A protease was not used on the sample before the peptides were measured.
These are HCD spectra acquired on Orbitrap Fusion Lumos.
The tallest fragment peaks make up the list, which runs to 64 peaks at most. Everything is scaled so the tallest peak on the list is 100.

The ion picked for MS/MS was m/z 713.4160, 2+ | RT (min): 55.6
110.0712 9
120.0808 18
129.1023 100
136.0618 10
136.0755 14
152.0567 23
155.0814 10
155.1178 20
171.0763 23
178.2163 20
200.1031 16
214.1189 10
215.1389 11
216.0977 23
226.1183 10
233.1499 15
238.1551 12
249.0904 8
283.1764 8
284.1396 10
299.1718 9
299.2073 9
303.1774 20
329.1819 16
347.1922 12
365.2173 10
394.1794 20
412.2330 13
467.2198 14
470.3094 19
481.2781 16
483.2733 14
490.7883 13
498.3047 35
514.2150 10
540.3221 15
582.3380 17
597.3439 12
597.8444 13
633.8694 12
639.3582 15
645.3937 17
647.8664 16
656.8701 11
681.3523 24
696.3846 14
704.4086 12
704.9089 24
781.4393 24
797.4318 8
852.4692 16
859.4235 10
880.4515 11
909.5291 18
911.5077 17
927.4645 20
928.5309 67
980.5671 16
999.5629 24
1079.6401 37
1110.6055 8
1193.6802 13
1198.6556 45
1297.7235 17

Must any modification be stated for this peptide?
No, there is none to report.

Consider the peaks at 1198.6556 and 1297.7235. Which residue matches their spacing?
The gap equals 99.0679 and corresponds to valine (V), which has a residue mass of 99.0684.

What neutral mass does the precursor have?
It comes to 1424.817 Da, via (m/z − 1.00728) × 2.

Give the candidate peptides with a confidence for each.
#1 KVAQAPWKAVNTL (high)

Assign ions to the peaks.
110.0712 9 ?
120.0808 18 ?
129.1023 100 ?
136.0618 10 ?
136.0755 14 ?
152.0567 23 ?
155.0814 10 ?
155.1178 20 ?
171.0763 23 ?
178.2163 20 ?
200.1031 16 internal-AQ
214.1189 10 internal-VN
215.1389 11 y2-H2O
216.0977 23 internal-NT
226.1183 10 ?
233.1499 15 y2
238.1551 12 ?
249.0904 8 ?
283.1764 8 ?
284.1396 10 internal-PW
299.1718 9 internal-VAQ
299.2073 9 b3
303.1774 20 ?
329.1819 16 y3-H2O
347.1922 12 y3
365.2173 10 ?
394.1794 20 ?
412.2330 13 internal-PWK
467.2198 14 ?
470.3094 19 a5
481.2781 16 b5-NH3
483.2733 14 internal-APWK
490.7883 13 b9(2+)
498.3047 35 b5
514.2150 10 ?
540.3221 15 b10(2+)
582.3380 17 internal-PWKAV
597.3439 12 b11(2+)
597.8444 13 b11(2+) iso1
633.8694 12 ?
639.3582 15 b12-NH3(2+)
645.3937 17 y6
647.8664 16 b12(2+)
656.8701 11 ?
681.3523 24 ?
696.3846 14 internal-PWKAVN
704.4086 12 prec-H2O(2+)
704.9089 24 prec-NH3(2+)
781.4393 24 b7
797.4318 8 ?
852.4692 16 ?
859.4235 10 ?
880.4515 11 ?
909.5291 18 b8
911.5077 17 y8-NH3
927.4645 20 ?
928.5309 67 y8
980.5671 16 b9
999.5629 24 y9
1079.6401 37 b10
1110.6055 8 y10-NH3
1193.6802 13 b11
1198.6556 45 y11
1297.7235 17 y12

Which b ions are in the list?
b3, b5, b7, b8, b9, b10, b11 and b12.

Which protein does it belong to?
Carbamoyl-phosphate synthase [ammonia], mitochondrial (CPS1, P31327), residues 1100 to 1112.

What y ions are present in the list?
y2, y3, y6, y8, y9, y11 and y12.

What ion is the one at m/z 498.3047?
m/z 498.3047 is labelled b5, which refers to the first 5 residues (KVAQA), charge 1+.